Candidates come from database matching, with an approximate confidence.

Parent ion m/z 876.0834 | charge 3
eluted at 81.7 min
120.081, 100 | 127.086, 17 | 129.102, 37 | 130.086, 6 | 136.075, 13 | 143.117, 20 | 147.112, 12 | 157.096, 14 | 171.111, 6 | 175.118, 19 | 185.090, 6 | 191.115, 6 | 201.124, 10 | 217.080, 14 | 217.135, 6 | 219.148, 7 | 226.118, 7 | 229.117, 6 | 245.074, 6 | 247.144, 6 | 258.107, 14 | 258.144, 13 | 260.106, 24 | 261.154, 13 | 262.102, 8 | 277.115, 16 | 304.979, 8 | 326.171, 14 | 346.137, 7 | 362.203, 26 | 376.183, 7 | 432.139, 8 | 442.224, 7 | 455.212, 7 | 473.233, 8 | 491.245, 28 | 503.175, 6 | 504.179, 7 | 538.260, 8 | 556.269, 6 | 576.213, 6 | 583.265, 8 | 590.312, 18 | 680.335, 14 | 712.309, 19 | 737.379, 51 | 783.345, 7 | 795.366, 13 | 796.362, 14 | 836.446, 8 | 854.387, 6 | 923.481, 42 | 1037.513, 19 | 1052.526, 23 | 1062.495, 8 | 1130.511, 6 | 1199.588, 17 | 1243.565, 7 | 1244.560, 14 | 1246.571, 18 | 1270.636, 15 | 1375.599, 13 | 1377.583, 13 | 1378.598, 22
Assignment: GVTTTNPLDEQEAAFESVFVETNK
Confidence in the match: 99%
Alternative assignments: n/a
Molecular formula: C114H176N28O43 | Monoisotopic mass: 2625.2446 Da | Intensity explained: 61% | Backbone bonds with an ion: 13 of 23 | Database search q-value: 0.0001 | Protein match: Peroxisomal membrane protein PEX13 (Pex13, Q9D0K1)
Annotated peaks: immonium F 120.081, a2 129.102, y1-NH3 130.086, y1 147.112, b2 157.096, internal VT 201.124, internal ES 217.080, internal VF-CO 219.148, internal LD 229.117, internal DE 245.074, internal VF 247.144, internal EQ 258.107, b3 258.144, y2 261.154, internal FE 277.115, internal PLD 326.171, y3 362.203, internal FVE 376.183, b5-H2O 442.224, internal PLDE 455.212, y4-H2O 473.233, y4 491.245, b6-H2O 556.269, y5 590.312, internal PLDEQE 712.309, y6 737.379, y7 836.446, y8 923.481, y9 1052.526, y10 1199.588, y11 1270.636

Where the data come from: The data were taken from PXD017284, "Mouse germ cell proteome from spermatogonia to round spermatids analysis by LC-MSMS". The sample was prepared from Mus musculus. The sample: material: male germ cells; fraction: fraction 1. The protein sample was treated with trypsin for digestion. Measured on Q Exactive HF (HCD).